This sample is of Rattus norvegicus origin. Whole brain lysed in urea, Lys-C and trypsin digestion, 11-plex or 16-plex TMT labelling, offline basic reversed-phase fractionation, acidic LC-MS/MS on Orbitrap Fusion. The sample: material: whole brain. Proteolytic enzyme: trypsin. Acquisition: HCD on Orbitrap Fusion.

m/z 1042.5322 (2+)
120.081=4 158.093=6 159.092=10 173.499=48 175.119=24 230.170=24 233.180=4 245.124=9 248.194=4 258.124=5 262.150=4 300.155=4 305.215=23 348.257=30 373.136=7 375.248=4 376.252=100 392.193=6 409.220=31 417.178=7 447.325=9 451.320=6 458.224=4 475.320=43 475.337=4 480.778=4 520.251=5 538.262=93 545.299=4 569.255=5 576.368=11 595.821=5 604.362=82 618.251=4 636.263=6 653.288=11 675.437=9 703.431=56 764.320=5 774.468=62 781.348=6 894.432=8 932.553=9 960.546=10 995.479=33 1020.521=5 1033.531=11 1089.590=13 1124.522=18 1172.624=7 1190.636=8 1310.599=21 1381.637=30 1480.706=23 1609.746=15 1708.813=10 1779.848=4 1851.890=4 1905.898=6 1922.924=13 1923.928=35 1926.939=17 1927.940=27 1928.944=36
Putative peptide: (tmtpro)-AVEVAWETLQDEFSR, secure
Mods: a TMTpro tag on the N-terminus | Monoisotopic mass: 2083.0547 Da | Precursor mass error: -2.3 ppm | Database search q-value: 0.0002 | Protein match: Dynamin-like GTPase OPA1, mitochondrial (Opa1, Q2TA68) | Location: 669-683 | Precursor neutral mass: 2083.050 Da
Fragment annotation:
imm(F)	120.081
y_1-NH3	158.093
imm(W)	159.092
y_1	175.119
y_2-NH3	245.124
internal-AW	258.124
y_2	262.150
internal-EVA	300.155
whole tag	305.215
a_1	348.257
internal-QDE	373.136
b_1	376.252
y_3-NH3	392.193
y_3	409.220
internal-WET	417.178
a_2	447.325
internal-TLQD	458.224
b_2	475.320
y_4-H2O	520.251
y_4	538.262
a_3	576.368
b_3	604.362
y_5-NH3	636.263
y_5	653.288
a_4	675.437
b_4	703.431
y_6-NH3	764.320
b_5	774.468
y_6	781.348
y_7	894.432
a_6	932.553
b_6	960.546
y_8	995.479
precursor-H2O²⁺	1033.531
b_7	1089.590
y_9	1124.522
b_8-H2O	1172.624
b_8	1190.636
y_10	1310.599
y_11	1381.637
y_12	1480.706
y_13	1609.746
y_14	1708.813